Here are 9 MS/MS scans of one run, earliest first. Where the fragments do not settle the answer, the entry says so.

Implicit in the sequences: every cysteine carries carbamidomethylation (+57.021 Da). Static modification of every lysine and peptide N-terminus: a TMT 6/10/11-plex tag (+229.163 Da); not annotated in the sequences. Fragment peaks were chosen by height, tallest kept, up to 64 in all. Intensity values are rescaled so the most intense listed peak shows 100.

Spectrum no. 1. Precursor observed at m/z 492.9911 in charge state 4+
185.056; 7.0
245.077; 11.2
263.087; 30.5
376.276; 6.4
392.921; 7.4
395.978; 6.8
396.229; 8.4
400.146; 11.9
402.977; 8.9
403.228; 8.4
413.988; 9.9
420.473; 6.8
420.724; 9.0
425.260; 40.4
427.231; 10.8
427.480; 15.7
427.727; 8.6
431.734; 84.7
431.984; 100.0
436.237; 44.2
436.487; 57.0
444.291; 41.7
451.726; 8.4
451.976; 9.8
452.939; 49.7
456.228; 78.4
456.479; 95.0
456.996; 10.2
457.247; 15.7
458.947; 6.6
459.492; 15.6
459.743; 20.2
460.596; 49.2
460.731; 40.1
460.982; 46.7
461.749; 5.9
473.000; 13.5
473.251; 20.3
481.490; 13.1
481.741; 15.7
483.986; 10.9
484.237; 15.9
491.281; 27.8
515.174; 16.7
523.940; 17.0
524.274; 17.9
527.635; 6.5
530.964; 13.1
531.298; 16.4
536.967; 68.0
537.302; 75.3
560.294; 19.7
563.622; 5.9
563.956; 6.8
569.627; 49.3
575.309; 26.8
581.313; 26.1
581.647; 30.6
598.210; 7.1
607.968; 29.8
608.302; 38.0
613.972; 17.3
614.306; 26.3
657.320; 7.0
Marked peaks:
- 263.09: y2
- 400.15: y3
- 515.17: y4
- 523.94: b9(3+)
- 569.63: b10(3+)
- 607.97: b11(3+)
- 245.08: y2-H2O
- 598.21: y5-H2O
- 657.32: y9-H3PO4(2+)
- 524.27: b9(3+) M+1
- 608.30: b11(3+) M+1
Peptide matches: {"NLTS(ph)KRDTDHDE": "tentative, 40%", "NLTSKRDT(ph)DHDE": "doubtful, 30%", "NLT(ph)SKRDTDHDE": "doubtful, 15%"}
The doubt is over which residue is modified.

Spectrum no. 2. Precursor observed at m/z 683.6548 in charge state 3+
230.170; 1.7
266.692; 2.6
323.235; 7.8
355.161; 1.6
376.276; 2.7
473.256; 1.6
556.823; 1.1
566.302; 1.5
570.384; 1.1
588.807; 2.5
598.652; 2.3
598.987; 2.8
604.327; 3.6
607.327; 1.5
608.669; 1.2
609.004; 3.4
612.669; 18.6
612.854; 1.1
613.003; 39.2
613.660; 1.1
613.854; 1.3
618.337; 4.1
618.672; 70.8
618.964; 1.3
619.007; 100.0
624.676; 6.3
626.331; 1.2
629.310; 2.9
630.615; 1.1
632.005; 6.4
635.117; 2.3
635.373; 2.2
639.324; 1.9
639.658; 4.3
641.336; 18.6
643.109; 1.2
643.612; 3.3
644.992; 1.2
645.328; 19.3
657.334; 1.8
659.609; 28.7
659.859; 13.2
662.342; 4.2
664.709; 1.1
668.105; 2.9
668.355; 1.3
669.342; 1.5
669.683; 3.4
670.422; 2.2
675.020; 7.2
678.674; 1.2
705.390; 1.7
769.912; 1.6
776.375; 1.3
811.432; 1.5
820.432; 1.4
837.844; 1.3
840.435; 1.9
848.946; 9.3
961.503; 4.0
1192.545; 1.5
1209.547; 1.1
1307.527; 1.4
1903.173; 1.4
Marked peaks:
- 376.28: y1
- 266.69: y2(2+)
- 323.24: y3(2+)
- 473.26: b2
- 612.85: y8-H3PO4(2+)
- 629.31: b4-H3PO4
- 776.38: b5-H3PO4
- 230.17: whole tag
Peptide matches: {"NESS(ph)FGYET(ph)LRK": "tentative, 45%", "NES(ph)SFGYET(ph)LRK": "doubtful, 35%"}
The doubt is over which residue is modified.

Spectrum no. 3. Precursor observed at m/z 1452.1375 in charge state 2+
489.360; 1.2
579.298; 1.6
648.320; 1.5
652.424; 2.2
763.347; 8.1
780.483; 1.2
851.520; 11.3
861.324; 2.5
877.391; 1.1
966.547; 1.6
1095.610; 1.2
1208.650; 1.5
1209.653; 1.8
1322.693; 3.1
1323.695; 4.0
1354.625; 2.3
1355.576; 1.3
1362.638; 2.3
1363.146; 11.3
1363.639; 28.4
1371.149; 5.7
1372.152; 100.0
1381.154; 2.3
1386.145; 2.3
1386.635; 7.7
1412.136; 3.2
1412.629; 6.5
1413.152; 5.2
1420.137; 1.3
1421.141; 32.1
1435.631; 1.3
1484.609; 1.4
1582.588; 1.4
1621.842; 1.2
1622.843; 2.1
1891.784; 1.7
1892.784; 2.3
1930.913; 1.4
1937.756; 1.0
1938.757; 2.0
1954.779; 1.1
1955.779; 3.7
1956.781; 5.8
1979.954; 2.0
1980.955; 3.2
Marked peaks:
- 489.36: y2
- 652.42: y3
- 780.48: y4
- 851.52: y5
- 966.55: y6
- 1208.65: y8
- 1322.69: y9
- 1621.84: y12
- 579.30: b3
- 861.32: b5
- 648.32: b4-H3PO4
- 763.35: b5-H3PO4
- 877.39: b6-H3PO4
- 1954.78: b15-H3PO4
- 1420.14: precursor-CH4SO(2+)
- 1209.65: y8 M+1
- 1323.70: y9 M+1
- 1622.84: y12 M+1
Peptide matches: {"GYES(ph)DNCM(ox)GLENNQDAQYLK": "fairly confident, 90%"}

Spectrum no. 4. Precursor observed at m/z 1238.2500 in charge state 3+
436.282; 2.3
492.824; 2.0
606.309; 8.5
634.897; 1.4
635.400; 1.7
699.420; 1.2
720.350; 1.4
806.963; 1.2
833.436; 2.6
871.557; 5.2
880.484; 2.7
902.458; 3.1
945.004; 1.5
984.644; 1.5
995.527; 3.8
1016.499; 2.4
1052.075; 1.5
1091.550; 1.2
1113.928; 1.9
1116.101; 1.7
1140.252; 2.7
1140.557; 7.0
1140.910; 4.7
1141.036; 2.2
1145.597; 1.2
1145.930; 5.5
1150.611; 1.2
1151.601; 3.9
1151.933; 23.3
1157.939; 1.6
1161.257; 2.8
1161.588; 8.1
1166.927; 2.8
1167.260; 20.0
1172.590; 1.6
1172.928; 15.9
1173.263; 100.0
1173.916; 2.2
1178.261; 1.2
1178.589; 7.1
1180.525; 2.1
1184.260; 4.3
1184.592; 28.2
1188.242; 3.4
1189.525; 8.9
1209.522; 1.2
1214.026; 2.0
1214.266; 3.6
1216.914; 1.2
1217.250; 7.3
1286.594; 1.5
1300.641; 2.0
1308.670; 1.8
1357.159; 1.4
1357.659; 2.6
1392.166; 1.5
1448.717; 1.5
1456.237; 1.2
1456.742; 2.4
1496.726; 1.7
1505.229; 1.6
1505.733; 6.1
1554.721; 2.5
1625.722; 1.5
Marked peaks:
- 871.56: y5
- 436.28: y5(2+)
- 984.64: y6
- 492.82: y6(2+)
- 634.90: y9(2+)
- 699.42: y10(2+)
- 806.96: y12(2+)
- 880.48: y13(2+)
- 945.00: y14(2+)
- 995.53: y15(2+)
- 1052.08: y16(2+)
- 1116.10: y17(2+)
- 1357.16: y21(2+)
- 606.31: b3
- 720.35: b4
- 833.44: b5
- 1150.61: y18-H3PO4(2+)
- 1505.23: y24-H3PO4(2+)
- 902.46: b6-H3PO4
- 1016.50: b7-H3PO4
- 1625.72: b12-H3PO4
- 1216.91: precursor-CH4SO(3+)
- 635.40: y9(2+) M+1
- 1357.66: y21(2+) M+1
Peptide matches: {"NFDNLS(ph)NSNS(ph)QITEM(ox)TNEQGVIPLREK": "leaning, 70%", "NFDNLS(ph)NS(ph)NSQITEM(ox)TNEQGVIPLREK": "doubtful, 15%", "NFDNLSNS(ph)NS(ph)QITEM(ox)TNEQGVIPLREK": "doubtful, 5%"}
The doubt is over which residue is modified.

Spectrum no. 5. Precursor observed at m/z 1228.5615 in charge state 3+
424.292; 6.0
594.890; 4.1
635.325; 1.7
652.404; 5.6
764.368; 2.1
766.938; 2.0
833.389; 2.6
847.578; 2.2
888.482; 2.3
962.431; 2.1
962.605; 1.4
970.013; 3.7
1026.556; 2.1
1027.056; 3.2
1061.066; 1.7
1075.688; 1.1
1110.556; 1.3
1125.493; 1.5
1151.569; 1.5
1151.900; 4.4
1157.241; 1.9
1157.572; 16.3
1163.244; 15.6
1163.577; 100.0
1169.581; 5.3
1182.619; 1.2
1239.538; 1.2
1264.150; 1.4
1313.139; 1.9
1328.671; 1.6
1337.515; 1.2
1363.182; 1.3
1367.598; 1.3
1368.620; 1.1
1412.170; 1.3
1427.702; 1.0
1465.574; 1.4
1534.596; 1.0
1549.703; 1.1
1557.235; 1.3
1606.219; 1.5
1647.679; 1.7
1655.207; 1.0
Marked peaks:
- 847.58: y3
- 424.29: y3(2+)
- 962.61: y4
- 1075.69: y5
- 594.89: y6(2+)
- 652.40: y7(2+)
- 766.94: y9(2+)
- 888.48: y11(2+)
- 970.01: y12(2+)
- 1026.56: y13(2+)
- 635.33: b3
- 764.37: b4
- 1337.52: b8
- 1465.57: b9
- 1061.07: y14-H3PO4(2+)
- 833.39: b5-H3PO4
- 962.43: b6-H3PO4
- 1125.49: b7-H3PO4
- 1239.54: b8-H3PO4
- 1367.60: b9-H3PO4
- 1534.60: b10-H3PO4
- 1647.68: b11-H3PO4
- 1027.06: y13(2+) M+1
Peptide matches: {"EFEES(ph)EYNQS(ph)IYNENDDIIDNKK": "confident, 99%"}

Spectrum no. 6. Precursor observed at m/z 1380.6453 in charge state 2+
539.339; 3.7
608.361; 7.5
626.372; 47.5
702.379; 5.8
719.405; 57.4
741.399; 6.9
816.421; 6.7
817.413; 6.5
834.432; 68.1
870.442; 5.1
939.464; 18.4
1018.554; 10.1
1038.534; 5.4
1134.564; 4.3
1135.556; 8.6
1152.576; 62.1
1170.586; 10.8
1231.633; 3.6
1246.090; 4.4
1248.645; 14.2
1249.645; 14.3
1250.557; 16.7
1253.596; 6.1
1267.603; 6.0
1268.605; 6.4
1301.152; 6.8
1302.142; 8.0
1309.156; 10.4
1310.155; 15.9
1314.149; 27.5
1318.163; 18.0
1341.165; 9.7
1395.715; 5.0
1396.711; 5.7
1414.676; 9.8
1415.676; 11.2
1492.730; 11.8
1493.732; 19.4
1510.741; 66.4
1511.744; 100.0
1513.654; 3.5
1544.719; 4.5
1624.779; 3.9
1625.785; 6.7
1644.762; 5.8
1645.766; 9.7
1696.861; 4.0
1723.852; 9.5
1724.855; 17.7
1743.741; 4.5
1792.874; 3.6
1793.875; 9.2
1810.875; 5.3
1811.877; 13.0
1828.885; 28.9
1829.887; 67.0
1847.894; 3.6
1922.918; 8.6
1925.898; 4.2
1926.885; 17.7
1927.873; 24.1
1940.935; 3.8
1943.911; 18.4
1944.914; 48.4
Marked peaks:
- 539.34: y2
- 626.37: y3
- 741.40: y4
- 870.44: y5
- 1250.56: y8
- 719.41: b4
- 834.43: b5
- 1018.55: b7
- 1248.65: b9
- 1395.72: b10
- 1510.74: b11
- 1624.78: b12
- 1723.85: b13
- 608.36: y3-H2O
- 939.46: y6-H3PO4
- 1038.53: y7-H3PO4
- 1152.58: y8-H3PO4
- 1267.60: y9-H3PO4
- 1414.68: y10-H3PO4
- 1644.76: y12-H3PO4
- 1828.89: y14-H3PO4
- 1943.91: y15-H3PO4
- 702.38: b4-NH3
- 816.42: b5-H2O
- 817.41: b5-NH3
- 1492.73: b11-H2O
- 1792.87: b14-H3PO4
- 1249.65: b9 M+1
- 1268.61: y9-H3PO4 M+1
- 1396.71: b10 M+1
- 1415.68: y10-H3PO4 M+1
- 1493.73: b11-H2O M+1
- 1511.74: b11 M+1
- 1625.79: b12 M+1
- 1645.77: y12-H3PO4 M+1
- 1724.86: b13 M+1
Peptide matches: {"RAFDDAITEFDNVS(ph)EDSYK": "confident, 99%"}

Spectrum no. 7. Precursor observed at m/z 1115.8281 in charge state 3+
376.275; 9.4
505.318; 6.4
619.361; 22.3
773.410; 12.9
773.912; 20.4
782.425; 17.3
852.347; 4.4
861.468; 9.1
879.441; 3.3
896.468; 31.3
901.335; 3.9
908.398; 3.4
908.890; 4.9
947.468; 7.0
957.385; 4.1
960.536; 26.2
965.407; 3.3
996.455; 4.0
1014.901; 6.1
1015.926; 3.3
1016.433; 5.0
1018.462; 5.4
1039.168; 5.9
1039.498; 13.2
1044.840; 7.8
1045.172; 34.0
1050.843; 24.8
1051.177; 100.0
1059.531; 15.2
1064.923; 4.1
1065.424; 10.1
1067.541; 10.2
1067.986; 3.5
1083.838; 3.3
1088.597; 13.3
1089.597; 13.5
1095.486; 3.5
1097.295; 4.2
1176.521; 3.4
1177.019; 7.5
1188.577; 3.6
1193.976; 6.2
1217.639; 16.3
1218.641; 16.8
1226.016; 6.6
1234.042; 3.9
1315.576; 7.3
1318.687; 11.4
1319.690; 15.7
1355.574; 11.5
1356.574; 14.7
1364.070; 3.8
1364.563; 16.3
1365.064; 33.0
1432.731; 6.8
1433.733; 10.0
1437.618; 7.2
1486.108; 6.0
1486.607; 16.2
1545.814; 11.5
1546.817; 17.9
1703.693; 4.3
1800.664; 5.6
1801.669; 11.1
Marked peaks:
- 376.28: y1
- 505.32: y2
- 619.36: y3
- 782.43: y4
- 896.47: y5
- 1059.53: y6
- 1188.58: y7
- 1355.57: y8
- 1800.66: y11
- 957.39: y12(2+)
- 1064.92: y14(2+)
- 861.47: b5
- 960.54: b6
- 1088.60: b7
- 1217.64: b8
- 1318.69: b9
- 1432.73: b10
- 1545.81: b11
- 879.44: y5-NH3
- 908.40: y12-H3PO4(2+)
- 965.41: y13-H3PO4(2+)
- 1015.93: y14-H3PO4(2+)
- 1016.43: y14-H3PO4(2+) M+1
- 1065.42: y14(2+) M+1
- 1089.60: b7 M+1
- 1218.64: b8 M+1
- 1319.69: b9 M+1
- 1356.57: y8 M+1
- 1433.73: b10 M+1
- 1546.82: b11 M+1
- 1801.67: y11 M+1
Peptide matches: {"IFNQEVQETNIS(ph)DYS(ph)EYNYNEK": "fairly confident, 85%", "IFNQEVQETNISDY(ph)S(ph)EYNYNEK": "doubtful, 10%"}
The doubt is over which residue is modified.

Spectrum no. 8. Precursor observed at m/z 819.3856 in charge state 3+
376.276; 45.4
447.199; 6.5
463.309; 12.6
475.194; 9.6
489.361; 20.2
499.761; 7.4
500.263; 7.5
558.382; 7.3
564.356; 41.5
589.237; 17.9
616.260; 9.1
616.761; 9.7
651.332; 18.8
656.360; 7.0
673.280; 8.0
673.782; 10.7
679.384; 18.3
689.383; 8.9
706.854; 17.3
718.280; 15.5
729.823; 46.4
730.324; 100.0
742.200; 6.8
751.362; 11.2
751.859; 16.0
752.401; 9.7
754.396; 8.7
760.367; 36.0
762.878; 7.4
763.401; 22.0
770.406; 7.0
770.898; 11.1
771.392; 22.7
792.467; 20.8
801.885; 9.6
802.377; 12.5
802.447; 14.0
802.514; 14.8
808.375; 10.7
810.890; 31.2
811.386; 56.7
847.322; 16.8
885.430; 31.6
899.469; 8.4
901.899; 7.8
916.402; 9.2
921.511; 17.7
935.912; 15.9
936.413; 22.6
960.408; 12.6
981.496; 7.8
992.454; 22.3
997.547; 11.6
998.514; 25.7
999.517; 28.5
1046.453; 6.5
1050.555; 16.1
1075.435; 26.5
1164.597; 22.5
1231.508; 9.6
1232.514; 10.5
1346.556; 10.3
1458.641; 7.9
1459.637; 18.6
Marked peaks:
- 376.28: y1
- 489.36: y2
- 656.36: y3
- 770.41: y4
- 885.43: y5
- 998.51: y6
- 499.76: y6(2+)
- 916.40: b5
- 1231.51: b8
- 1458.64: b10
- 558.38: y3-H3PO4
- 981.50: y6-NH3
- 689.38: b4-H3PO4
- 500.26: y6(2+) M+1
- 999.52: y6 M+1
- 1232.51: b8 M+1
Peptide matches: {"YNS(ph)IEEDANILDNS(ph)LK": "fairly confident, 90%", "Y(ph)NSIEEDANILDNS(ph)LK": "doubtful, 5%"}
The doubt is over which residue is modified.

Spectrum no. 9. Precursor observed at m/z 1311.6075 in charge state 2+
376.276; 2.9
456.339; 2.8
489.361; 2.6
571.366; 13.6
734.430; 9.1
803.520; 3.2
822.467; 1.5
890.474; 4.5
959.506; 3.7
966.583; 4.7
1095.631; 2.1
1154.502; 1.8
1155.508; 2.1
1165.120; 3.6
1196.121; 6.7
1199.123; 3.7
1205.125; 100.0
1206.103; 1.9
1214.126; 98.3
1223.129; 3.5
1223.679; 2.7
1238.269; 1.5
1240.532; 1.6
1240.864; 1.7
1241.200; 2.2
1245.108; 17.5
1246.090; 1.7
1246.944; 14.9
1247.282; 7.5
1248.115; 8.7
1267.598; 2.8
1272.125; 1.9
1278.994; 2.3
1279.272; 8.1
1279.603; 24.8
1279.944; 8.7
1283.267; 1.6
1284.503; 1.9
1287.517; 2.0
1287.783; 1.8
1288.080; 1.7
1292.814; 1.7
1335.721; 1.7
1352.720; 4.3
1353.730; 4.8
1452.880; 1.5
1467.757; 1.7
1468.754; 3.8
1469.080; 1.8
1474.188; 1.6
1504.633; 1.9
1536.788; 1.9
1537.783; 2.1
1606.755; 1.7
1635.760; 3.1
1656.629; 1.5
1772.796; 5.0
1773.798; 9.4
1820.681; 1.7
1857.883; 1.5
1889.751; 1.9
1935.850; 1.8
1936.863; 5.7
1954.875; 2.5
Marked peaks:
- 376.28: y1
- 489.36: y2
- 803.52: y5
- 966.58: y6
- 1095.63: y7
- 1223.68: y8
- 1352.72: y9
- 1467.76: y10
- 456.34: b2
- 571.37: b3
- 734.43: b4
- 1656.63: b11
- 1536.79: y11-H3PO4
- 890.47: b6-H3PO4
- 1353.73: y9 M+1
- 1537.78: y11-H3PO4 M+1
Peptide matches: {"IIDYSS(ph)S(ph)DEQEYSNILK": "tentative, 50%", "IIDYS(ph)SS(ph)DEQEYSNILK": "doubtful, 35%"}
The doubt is over which residue is modified.

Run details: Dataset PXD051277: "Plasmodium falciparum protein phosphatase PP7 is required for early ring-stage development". The origin of the sample is Plasmodium falciparum 3D7. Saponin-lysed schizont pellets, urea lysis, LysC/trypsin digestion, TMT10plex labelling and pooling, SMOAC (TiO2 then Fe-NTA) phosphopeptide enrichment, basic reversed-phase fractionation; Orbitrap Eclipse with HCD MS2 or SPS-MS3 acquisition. Sample details: strain: 3D7 DiCre PP7-HA:loxP; material: schizonts (saponin-lysed parasite pellet); medium: RPMI 1640 with Albumax II in human erythrocytes; extract: SMOAC phosphopeptide enrichment, basic reversed-phase fractionation; tmt channels: vehicle (DMSO) vs rapamycin-induced PP7 disruption, 5 each; fraction: fraction 4. Proteolysis: trypsin. Instrument and fragmentation method: Orbitrap Eclipse, CID.